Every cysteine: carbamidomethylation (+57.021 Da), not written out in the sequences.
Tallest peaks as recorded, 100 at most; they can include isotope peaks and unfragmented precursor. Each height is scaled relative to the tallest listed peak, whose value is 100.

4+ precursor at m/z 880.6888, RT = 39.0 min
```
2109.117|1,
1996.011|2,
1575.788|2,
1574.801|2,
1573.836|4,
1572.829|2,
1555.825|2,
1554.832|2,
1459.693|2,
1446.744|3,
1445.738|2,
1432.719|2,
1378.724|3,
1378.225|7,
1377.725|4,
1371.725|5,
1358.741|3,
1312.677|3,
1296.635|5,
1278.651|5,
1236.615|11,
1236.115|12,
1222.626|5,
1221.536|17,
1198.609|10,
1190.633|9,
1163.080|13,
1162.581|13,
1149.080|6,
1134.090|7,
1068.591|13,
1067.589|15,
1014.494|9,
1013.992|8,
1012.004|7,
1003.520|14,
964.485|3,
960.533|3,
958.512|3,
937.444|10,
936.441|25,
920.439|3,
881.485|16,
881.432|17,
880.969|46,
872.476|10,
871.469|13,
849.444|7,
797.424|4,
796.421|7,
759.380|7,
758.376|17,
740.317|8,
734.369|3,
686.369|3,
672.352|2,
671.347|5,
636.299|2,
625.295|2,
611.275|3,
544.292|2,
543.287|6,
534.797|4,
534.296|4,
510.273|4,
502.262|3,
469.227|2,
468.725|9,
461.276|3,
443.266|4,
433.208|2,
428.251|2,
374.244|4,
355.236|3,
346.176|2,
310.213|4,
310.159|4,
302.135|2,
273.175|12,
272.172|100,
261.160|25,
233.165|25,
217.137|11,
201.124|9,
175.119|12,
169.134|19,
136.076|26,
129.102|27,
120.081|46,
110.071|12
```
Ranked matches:
1. SFYGSTLFLCRRPTPQDSPIFLPVDDTSFR (confidence 90%)
Intensity explained: 25% | Bond coverage: 7 of 29 | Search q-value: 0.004 | Neutral mass: 3518.726 Da
Assigned peaks: 120.081 (immonium F), 136.076 (immonium Y), 175.119 (y1+), 310.213 (internal-LPV), 374.244 (internal-LFL), 468.725 (y8++), 469.227 (y8++ isotope), 625.295 (y5+), 740.317 (y6+), 936.441 (y8+), 937.444 (y8+ isotope), 1013.992 (b17++), 1014.494 (b17++ isotope), 1162.581 (b20++), 1163.080 (b20++ isotope), 1236.115 (b21++), 1236.615 (b21++ isotope)

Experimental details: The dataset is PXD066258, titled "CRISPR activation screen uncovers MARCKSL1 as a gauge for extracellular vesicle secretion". In terms of species, the sample is from Homo sapiens. The protein sample was treated with trypsin for digestion. MS/MS fragmentation: HCD.